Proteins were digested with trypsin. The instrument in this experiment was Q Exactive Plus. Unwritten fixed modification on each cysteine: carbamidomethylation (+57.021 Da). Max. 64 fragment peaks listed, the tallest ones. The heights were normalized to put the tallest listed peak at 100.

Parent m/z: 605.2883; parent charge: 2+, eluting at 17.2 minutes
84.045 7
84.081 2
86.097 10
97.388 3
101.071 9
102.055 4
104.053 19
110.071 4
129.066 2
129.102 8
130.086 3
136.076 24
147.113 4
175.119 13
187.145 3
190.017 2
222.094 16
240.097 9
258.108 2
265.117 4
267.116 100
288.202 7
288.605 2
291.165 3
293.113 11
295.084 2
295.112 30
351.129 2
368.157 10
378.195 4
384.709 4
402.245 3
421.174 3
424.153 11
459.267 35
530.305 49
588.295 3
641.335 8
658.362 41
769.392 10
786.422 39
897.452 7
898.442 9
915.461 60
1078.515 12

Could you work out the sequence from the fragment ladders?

Precursor m/z 605.2883 at 2+ works out to 1208.562 Da neutral mass.

The y series is read from the C-terminus and starts from water plus a proton (19.018):
y1 175.119: +156.101 = R
y2 288.202: +113.083 = L/I
y3 402.245: +114.043 = N
y4 459.267: +57.022 = G
y5 530.305: +71.038 = A
y6 658.362: +128.057 = Q
y7 786.422: +128.060 = Q
y8 915.461: +129.039 = E
From the last y ion to the whole peptide (MH+): 294.11 = tentatively F + M(+15.99), or M + Y, order unknown

Starting from a proton (1.007), the b series reads from the N-terminus:
b2 295.112: +294.105 = tentatively F + M(+15.99), or M + Y, order unknown
b3 424.153: +129.041 = E

Reading, N- to C-terminus: [294.105 Da]EQQAGNLR (unresolved stretches are given as masses). Read L as L or I.

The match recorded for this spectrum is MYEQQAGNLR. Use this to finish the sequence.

294.105 Da is MY, whose residues add up to 294.104.
The whole peptide comes to 1208.561 Da, against 1208.562 measured.

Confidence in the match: 99%
Peaks accounted for: 175.119 y1+ +R, 288.202 y2+ +L, 402.245 y3+ +N, 459.267 y4+ +G, 530.305 y5+ +A, 658.362 y6+ +Q, 786.422 y7+ +Q, 915.461 y8+ +E, 295.112 b2+ +MY, 424.153 b3+ +E, 641.335 y6-NH3+, 769.392 y7-NH3+, 897.452 y8-H2O+, 898.442 y8-NH3+, 267.116 a2+, 129.066 int AG, 240.097 int EQ-H2O, 258.108 int EQ, 265.117 int YE-CO, 293.113 int YE, 421.174 int YEQ, 84.045 imm. E-H2O, 86.097 imm. L/I, 101.071 imm. Q, 102.055 imm. E, 104.053 imm. M, 136.076 imm. Y